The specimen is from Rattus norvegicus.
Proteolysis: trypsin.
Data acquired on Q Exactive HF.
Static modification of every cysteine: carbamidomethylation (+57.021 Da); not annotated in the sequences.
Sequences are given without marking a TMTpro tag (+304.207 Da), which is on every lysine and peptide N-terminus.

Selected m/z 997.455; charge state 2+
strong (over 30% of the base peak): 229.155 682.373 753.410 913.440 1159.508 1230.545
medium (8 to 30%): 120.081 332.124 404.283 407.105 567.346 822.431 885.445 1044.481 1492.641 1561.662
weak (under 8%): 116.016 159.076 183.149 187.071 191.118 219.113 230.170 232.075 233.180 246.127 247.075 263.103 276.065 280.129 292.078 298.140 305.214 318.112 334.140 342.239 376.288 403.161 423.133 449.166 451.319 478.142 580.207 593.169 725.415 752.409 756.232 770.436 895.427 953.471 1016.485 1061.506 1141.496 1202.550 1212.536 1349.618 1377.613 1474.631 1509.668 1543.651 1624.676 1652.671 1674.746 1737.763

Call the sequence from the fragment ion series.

The neutral mass is 1992.895 Da for the 2+ precursor at m/z 997.455.

b series, read from the N-terminus, beginning at a proton (1.007):
b1 404.283: +403.276 = V with the terminal +304.21
b2 567.346: +163.063 = Y
b3 682.373: +115.027 = D
b4 753.410: +71.037 = A
b5 913.440: +160.030 = C(+57.02)
b6 1044.481: +131.041 = M
b7 1159.508: +115.027 = D
b8 1230.545: +71.037 = A
b9 1377.613: +147.068 = F
b10 1492.641: +115.028 = D
b11 1652.671: +160.030 = C(+57.02)
MH+ - H2O - last b ion: 323.22 = a gap of unknown composition

Result: VYDACMDAFDC<323.22>, incomplete where a mass is shown.

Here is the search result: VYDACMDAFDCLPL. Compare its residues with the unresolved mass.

LPL weighs 323.221, for the gap of 323.22.
Peptide mass: 1992.896 Da (calculated).

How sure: 0.99
Peak identities:
imm. F: 120.081
internal DA-CO: 159.076
internal DA: 187.071
internal AF-CO: 191.118
internal AF: 219.113
y2+: 229.155
internal AC: 232.075
internal MD: 247.075
internal FD: 263.103
internal DC: 276.065
internal CM: 292.078
intact tag: 305.214
internal MDA: 318.112
internal DAF: 334.140
y3+: 342.239
a1+: 376.288
b1+: 404.283
internal CMD: 407.105
internal FDC: 423.133
internal DAFD: 449.166
internal DACM: 478.142
b2+: 567.346
b3+: 682.373
a4+: 725.415
b4+: 753.410
a5+: 885.445
b5-H2O+: 895.427
b5+: 913.440
a6+: 1016.485
b6+: 1044.481
b7-H2O+: 1141.496
b7+: 1159.508
a8+: 1202.550
b8-H2O+: 1212.536
b8+: 1230.545
a9+: 1349.618
b9+: 1377.613
b10-H2O+: 1474.631
b10+: 1492.641
a11+: 1624.676
b11+: 1652.671